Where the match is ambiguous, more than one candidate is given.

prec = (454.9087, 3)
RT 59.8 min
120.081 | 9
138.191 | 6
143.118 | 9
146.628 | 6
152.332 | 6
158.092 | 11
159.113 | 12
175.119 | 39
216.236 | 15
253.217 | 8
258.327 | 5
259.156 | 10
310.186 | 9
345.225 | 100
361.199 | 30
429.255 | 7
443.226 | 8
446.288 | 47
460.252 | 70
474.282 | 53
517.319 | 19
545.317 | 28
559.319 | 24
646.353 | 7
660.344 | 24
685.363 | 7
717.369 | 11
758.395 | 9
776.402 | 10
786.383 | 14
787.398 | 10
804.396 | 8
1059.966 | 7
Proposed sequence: RFGIADGSVDGLR
Assignment confidence: very high
Mods: none; Calculated monoisotopic mass: 1361.7052 Da; Error: -0.7 ppm; Bonds covered: 9 of 12; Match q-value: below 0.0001; Protein match: Trigger factor (tig, B4EU52); Location: 255-267; Organism: Proteus mirabilis; Order taken from the database: R1-G3, G11-L12
Fragment annotation: 120.081 -> immonium F | 158.092 -> y1-NH3+ | 175.119 -> y1+ | 345.225 -> y3+ | 361.199 -> b3+ | 443.226 -> y4-NH3+ | 446.288 -> a4+ | 460.252 -> y4+ | 474.282 -> b4+ | 545.317 -> b5+ | 559.319 -> y5+ | 646.353 -> y6+ | 660.344 -> b6+ | 685.363 -> y7-H2O+ | 717.369 -> b7+ | 776.402 -> a8+ | 786.383 -> b8-H2O+ | 804.396 -> b8+

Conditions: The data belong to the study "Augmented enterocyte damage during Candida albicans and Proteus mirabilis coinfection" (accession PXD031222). The study covers Candida albicans and Proteus mirabilis HI4320. The sample: strain: HI4320; medium: KBM cell culture medium; treatment: none (unconditioned medium); time: 5 h. The proteins underwent trypsin digestion. The instrument in this experiment was Q Exactive HF.